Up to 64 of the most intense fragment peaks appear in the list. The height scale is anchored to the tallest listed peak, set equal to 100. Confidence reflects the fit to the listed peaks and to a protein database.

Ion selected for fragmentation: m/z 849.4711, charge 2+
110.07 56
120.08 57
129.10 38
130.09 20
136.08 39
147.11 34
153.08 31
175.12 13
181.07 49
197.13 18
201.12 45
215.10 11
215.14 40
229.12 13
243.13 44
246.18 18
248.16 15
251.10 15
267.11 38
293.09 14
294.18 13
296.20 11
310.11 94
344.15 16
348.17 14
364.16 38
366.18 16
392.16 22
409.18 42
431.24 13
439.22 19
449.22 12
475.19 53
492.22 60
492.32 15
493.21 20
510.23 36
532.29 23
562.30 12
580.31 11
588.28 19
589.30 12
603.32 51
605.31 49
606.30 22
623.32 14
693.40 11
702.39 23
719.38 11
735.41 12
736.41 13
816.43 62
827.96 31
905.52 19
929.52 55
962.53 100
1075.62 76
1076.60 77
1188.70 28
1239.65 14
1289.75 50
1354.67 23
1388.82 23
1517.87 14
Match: (+43.01)-HEVTILGGLNEFVVK
P(correct): 99%
Modifications: carbamylation on the N-terminus | Error: +7.5 ppm | Protein: Ubiquitin-conjugating enzyme E2 H (UBE2H, P62256) | Residues: 23-37 | Precursor neutral mass: 1696.928 Da | Order not shown by the fragments: G8-L9, N10-E11, F12-V13
What each peak is:
110.07 → imm H
120.08 → imm F
129.10 → y1-H2O
130.09 → y1-NH3
147.11 → y1
153.08 → a1
181.07 → b1
197.13 → int(TI-H2O)
201.12 → int(VT)
215.14 → int(TI)
229.12 → int(EV)
246.18 → y2
310.11 → b2
409.18 → b3
492.22 → b4-H2O
492.32 → y4
510.23 → b4
605.31 → b5-H2O
623.32 → b5
735.41 → y6
905.52 → y8
962.53 → y9
1075.62 → y10
1188.70 → y11
1289.75 → y12
1388.82 → y13
1517.87 → y14

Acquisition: Species: Homo sapiens. Recorded for this sample: material: cell line; strain: KURAMOCHI. enzyme=trypsin. Method used for fragmentation: HCD.